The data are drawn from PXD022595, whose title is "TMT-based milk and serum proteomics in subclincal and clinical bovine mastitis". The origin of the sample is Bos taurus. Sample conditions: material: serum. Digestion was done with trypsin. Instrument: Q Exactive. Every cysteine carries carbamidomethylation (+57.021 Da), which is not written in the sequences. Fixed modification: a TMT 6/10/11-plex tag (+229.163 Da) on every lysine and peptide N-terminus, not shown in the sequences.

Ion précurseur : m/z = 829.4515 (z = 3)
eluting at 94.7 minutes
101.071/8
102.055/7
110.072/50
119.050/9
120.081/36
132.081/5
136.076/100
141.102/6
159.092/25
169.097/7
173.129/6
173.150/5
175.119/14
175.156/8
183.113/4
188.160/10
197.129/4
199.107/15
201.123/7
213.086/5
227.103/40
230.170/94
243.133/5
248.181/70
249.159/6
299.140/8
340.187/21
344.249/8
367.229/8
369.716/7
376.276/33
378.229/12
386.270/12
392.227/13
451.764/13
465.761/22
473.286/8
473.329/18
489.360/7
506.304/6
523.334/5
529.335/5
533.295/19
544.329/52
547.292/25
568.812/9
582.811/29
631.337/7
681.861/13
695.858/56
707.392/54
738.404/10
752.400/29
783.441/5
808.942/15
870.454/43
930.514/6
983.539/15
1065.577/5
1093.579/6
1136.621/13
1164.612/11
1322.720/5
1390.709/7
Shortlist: {"RHPYFYAPELLYYAN[Ammonia-loss]K": "fair, 75%", "another sequence or form": "speculative, 25%"}
Fragment annotation: 136.076 [Imm-Y], 230.170 [cleaved tag], 695.858 [b9^2], 707.392 [y4], 544.329 [y3], 110.072 [Imm-H], 870.454 [y5], 227.103 [int PE], 120.081 [Imm-F], 376.276 [y1], 582.811 [b7^2], 752.400 [b10^2], 547.292 [b6^2], 465.761 [b5^2], 340.187 [int PEL], 199.107 [int PE-28], 983.539 [y6], 808.942 [b11^2], 1136.621 [a7], 392.227 [b4^2], 386.270 [b1], 1164.612 [b7], 169.097 [int AP], 102.055 [Imm-E], 631.337 [b8^2], 1390.709 [b9], 506.304 [b2-17], 141.102 [int AP-28], 1093.579 [b6], 930.514 [b5], 243.133 [int EL], 783.441 [b4], 1322.720 [y9], 1065.577 [a6], 523.334 [b2]